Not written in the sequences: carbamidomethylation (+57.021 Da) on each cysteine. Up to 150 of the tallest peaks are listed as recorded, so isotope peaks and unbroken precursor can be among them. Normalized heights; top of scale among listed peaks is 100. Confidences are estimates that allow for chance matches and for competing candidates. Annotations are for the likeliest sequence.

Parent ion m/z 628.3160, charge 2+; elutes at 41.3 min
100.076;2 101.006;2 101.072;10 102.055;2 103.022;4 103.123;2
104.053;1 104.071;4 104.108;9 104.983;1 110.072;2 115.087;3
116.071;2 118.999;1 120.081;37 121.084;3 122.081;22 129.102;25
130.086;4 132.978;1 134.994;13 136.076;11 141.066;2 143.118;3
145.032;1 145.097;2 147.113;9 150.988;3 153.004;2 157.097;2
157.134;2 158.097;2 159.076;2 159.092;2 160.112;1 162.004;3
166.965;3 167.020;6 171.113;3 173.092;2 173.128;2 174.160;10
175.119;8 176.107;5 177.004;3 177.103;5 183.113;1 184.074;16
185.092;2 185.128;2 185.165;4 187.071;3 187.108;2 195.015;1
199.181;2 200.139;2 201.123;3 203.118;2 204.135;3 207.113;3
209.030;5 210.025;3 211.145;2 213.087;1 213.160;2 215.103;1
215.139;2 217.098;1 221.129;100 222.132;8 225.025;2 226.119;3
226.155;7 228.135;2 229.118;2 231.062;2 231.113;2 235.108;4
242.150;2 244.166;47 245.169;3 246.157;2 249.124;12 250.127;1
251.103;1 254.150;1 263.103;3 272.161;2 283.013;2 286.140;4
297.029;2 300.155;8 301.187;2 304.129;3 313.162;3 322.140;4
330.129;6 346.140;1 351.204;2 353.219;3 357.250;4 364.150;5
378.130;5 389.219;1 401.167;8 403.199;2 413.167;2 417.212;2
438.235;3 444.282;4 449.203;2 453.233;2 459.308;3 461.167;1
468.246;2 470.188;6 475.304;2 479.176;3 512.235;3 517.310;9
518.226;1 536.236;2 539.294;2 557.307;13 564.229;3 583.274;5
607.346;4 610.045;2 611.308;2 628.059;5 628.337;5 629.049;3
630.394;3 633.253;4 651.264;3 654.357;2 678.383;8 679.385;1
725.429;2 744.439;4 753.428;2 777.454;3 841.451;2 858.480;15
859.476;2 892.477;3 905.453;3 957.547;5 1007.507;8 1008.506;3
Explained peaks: 147.11 y1 +K, 244.17 y2 +P, 357.25 y3 +I, 444.28 y4 +S, 607.35 y5 +Y, 678.38 y6 +A, 777.45 y7 +V, 892.48 y8 +D, 1007.51 y9 +D, 249.12 b2 +TF, 364.15 b3 +D, 479.18 b4 +D, 129.10 y1-H2O, 130.09 y1-NH3, 226.16 y2-H2O, 231.11 b2-H2O, 346.14 b3-H2O, 461.17 b4-H2O, 221.13 a2, 143.12 VA-CO internal, 171.11 VA internal, 173.13 SI-CO internal, 183.11 SI-H2O internal, 187.11 DV-CO internal, 201.12 SI internal, 207.11 AY-CO internal, 211.15 IP internal, 215.10 DV internal, 231.06 DD internal, 235.11 AY internal, 251.10 YS internal, 263.10 FD internal, 286.14 DVA internal, 304.13 AYS-H2O internal, 322.14 AYS internal, 330.13 DDV internal, 378.13 FDD internal, 401.17 DDVA internal, 449.20 DVAY internal, 120.08 Imm-F, 136.08 Imm-Y, 121.08 Imm-F+i, 222.13 a2+i, 245.17 y2+i, 250.13 b2+i, 679.39 y6+i, 1008.51 y9+i
Peptide call: TFDDVAYSIPK (prob. 0.99)
Mods: none
Formula: C58H86N12O19
Precursor error: +3.4 ppm
Share of listed intensity explained: 51%
Bond coverage: 9 of 10
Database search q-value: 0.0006
Precursor neutral mass: 1254.617 Da
Stretches of unproven order: T1-F2
Probably mixed in: ADLVNNLGTIAR, charge 2, m/z 628.85; its peaks: 175.12 y1, 187.07 b2, 246.16 y2, 300.16 b3, 517.31 y5, 630.39 y6, 744.44 y7, 858.48 y8, 957.55 y9

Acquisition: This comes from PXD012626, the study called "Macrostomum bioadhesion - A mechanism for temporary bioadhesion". Organism of origin: Macrostomum lignano. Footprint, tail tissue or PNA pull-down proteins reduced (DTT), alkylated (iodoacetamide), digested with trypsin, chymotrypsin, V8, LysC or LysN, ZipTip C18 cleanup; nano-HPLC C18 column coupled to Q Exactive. Proteolysis: trypsin. The peptide ions were fragmented by HCD; the mass spectrometer was Q Exactive.